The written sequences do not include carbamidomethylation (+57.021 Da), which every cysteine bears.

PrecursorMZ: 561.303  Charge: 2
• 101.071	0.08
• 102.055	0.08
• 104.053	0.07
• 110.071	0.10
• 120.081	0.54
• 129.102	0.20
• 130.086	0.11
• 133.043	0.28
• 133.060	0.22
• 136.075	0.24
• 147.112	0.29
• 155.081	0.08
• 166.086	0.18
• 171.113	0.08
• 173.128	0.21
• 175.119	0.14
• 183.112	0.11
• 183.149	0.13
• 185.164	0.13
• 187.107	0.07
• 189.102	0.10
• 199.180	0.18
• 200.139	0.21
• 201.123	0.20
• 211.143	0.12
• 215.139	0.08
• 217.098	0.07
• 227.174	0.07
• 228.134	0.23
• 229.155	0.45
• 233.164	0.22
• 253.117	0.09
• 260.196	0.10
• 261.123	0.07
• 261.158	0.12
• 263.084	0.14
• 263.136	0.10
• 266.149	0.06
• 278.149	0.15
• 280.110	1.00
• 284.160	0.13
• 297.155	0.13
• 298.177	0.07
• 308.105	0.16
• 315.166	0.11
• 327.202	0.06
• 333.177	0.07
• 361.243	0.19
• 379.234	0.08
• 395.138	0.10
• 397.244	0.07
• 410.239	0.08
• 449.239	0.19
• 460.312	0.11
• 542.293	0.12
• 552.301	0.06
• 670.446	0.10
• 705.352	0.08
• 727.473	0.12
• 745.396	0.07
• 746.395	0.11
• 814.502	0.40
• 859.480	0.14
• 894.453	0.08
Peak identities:
120.08  immonium F
129.10  y1-H2O
130.09  y1-NH3
133.04  a1
147.11  y1
260.20  y2
280.11  a2
308.11  b2
361.24  y3
395.14  b3
460.31  y4
552.30  prec-H2O(2+)
670.45  y6
727.47  y7
814.50  y8
Assignment: CFSGPIVTLK
ID confidence: almost certain
Other possibilities: none
PTMs: only the fixed ones; Formula: C51H84N12O14S; Theoretical neutral mass: 1120.5951 Da; Intensity explained: 38%; Observed mass: 1120.591 Da; Order not shown by the fragments: C1-F2, P5-I6

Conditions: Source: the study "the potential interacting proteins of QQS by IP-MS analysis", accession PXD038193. The sample was taken from Arabidopsis thaliana. Conditions of this sample: material: anthers; time: flower stage 12-15; genotype: QQS overexpression (35S:QQS-Flag); extract: anti-FLAG immunoprecipitation. The peptides come from proteins digested with trypsin. Data were collected with HCD fragmentation on LTQ.